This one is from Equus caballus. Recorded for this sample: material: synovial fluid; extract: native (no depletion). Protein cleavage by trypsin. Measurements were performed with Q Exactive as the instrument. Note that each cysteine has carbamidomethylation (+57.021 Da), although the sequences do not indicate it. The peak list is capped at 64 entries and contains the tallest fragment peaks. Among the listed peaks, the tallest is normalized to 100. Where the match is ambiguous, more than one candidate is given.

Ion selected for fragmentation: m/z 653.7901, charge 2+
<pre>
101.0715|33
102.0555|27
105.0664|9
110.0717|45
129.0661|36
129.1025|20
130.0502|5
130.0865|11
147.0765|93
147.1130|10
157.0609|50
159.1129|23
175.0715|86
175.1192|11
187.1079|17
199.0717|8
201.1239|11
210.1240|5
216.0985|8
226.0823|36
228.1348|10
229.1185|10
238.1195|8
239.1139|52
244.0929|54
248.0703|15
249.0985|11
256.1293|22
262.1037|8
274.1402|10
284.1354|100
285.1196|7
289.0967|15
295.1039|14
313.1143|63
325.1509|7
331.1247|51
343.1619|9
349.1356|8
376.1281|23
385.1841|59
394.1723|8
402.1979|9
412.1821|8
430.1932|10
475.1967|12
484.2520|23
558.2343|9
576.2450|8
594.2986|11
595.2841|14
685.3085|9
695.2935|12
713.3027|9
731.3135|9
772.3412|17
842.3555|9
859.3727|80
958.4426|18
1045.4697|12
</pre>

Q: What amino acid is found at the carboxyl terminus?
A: Glutamine, symbol Q.

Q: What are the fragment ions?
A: {"101.07": "immonium Q", "110.07": "immonium H", "129.07": "y1-H2O", "130.05": "y1-NH3", "147.08": "y1", "157.06": "b2-H2O", "159.11": "internal SV-CO", "175.07": "b2", "187.11": "internal SV", "201.12": "internal VT", "228.13": "internal QV", "239.11": "internal TH", "244.09": "b3-H2O", "248.07": "internal SC", "256.13": "internal SSV-H2O", "262.10": "b3", "274.14": "internal SSV", "284.14": "y2", "289.10": "internal CQ", "331.12": "b4-H2O", "349.14": "b4", "376.13": "internal SCQ", "385.18": "y3", "430.19": "y7^2", "475.20": "internal VSCQ", "484.25": "y4", "594.30": "y5-H2O", "595.28": "y5-NH3", "772.34": "y6", "859.37": "y7", "958.44": "y8", "1045.47": "y9"}

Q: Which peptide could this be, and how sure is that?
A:
- SSSSVSCQVTHQ	almost certain, 99%

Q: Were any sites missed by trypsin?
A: None.

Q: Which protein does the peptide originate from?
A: Immmunoglobulin lambda light chain variable region (IGL, A0A0A1E6M0), residues 212 to 223.